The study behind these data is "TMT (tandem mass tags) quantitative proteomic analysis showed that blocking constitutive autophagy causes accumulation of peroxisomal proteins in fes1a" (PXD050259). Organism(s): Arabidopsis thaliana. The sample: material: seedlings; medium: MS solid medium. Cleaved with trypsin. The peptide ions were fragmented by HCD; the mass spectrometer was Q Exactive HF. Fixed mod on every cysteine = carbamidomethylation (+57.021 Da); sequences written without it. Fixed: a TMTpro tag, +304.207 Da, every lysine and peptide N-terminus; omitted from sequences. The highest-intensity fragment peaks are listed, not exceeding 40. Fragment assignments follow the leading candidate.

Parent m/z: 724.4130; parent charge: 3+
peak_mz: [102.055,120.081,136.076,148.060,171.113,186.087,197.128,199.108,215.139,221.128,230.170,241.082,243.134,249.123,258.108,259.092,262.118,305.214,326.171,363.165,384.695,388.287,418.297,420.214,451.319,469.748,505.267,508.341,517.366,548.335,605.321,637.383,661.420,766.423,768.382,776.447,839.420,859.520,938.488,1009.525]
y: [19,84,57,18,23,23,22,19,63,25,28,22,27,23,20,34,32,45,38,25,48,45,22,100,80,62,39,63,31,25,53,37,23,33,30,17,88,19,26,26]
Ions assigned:
839.420: b(5)
451.319: y(1)
508.341: y(2)
136.076: Y immonium
605.321: b(3)
305.214: intact tag
637.383: y(3)
766.423: y(4)
768.382: b(4)
1009.525: b(7)
938.488: b(6)
363.165: QYA internal
102.055: E immonium
Putative IDs:
* GDQYAVALGLLEEGK [0.99]
Formula: C85[13C]14H161N19[15N]4O30
Calculated monoisotopic mass: 2170.2131 Da
Error: +1.9 ppm
Explained intensity: 38%
Observed mass: 2170.217 Da